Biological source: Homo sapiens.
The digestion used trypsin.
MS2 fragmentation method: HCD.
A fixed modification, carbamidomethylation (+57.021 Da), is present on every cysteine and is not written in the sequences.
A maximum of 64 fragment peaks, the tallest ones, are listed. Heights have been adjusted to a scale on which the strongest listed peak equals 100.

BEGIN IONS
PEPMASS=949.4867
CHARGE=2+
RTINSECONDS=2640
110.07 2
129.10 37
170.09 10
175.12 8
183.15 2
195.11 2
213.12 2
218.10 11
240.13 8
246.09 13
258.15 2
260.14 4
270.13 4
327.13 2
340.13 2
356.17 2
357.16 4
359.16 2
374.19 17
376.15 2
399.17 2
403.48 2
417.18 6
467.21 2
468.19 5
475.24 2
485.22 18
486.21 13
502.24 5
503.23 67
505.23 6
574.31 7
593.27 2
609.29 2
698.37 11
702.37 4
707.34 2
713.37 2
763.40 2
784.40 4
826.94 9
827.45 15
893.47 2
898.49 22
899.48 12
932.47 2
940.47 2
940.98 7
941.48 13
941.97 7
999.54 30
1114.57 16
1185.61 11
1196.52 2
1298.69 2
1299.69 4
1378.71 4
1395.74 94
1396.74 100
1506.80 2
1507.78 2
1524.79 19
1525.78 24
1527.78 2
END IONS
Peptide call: NMKQ(+0.98)PLADTPVQGGVWR
Confidence: 0.99
Intensity explained: 80%; Source protein: Diphthine methyltransferase (DPH7, Q9BTV6); Residues: 271-287; Organism: Homo sapiens; Neutral mass: 1896.959 Da; Order not fixed by the main ion series: N1-M2, P10-V11, G13-W16
Peak labels: 1396.74 is y13 13C; 1395.74 is y13; 503.23 is b4; 999.54 is y9; 1525.78 is y14 13C; 898.49 is y8; 1524.79 is y14; 485.22 is b4-H2O; 374.19 is b3; 1114.57 is y10; 827.45 is y15²⁺ 13C; 941.48 is precursor-NH3²⁺ 13C; 246.09 is b2; 486.21 is b4-NH3; 1185.61 is y11; 698.37 is y13²⁺; 218.10 is a2; 826.94 is y15²⁺; 175.12 is y1; 940.98 is precursor-NH3²⁺; 574.31 is y5; 357.16 is b3-NH3; 260.14 is int. MK; 784.40 is b7; 1378.71 is y13-NH3; 702.37 is y6; 475.24 is a4; 258.15 is int. KQ(+0.98); 356.17 is b3-H2O; 1298.69 is y12; 713.37 is b6